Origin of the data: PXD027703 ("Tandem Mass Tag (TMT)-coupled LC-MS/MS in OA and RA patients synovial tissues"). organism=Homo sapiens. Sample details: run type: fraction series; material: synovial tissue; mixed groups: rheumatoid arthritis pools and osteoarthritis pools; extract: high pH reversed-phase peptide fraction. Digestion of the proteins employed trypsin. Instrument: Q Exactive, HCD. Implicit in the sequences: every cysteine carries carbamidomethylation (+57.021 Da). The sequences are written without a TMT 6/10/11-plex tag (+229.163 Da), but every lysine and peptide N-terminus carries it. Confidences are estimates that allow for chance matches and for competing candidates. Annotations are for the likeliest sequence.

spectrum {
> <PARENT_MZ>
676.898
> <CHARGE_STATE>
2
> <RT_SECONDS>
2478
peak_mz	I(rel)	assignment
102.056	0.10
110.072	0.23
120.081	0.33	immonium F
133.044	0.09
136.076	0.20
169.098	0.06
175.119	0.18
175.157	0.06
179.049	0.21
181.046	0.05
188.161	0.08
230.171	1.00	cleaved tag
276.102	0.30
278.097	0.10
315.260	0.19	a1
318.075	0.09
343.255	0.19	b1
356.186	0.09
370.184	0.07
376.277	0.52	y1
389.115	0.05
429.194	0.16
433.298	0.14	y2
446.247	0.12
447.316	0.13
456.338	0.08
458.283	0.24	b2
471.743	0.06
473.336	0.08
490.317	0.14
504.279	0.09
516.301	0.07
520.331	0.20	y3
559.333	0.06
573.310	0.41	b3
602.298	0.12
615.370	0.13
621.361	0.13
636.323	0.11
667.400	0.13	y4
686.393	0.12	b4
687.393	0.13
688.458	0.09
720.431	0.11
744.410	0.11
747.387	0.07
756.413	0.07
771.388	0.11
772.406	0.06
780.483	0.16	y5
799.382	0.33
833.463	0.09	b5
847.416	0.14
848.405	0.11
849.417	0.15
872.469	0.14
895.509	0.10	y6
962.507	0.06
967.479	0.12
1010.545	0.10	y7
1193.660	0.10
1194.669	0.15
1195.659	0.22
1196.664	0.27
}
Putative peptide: IDDLFSGK (confidence 0.99)
Modified residues: only the fixed ones
Calculated monoisotopic mass: 1351.7753 Da
Protein: CD81 antigen (CD81, P60033)
Residues: 194-201
Neutral mass: 1351.781 Da
Stretches of unproven order: none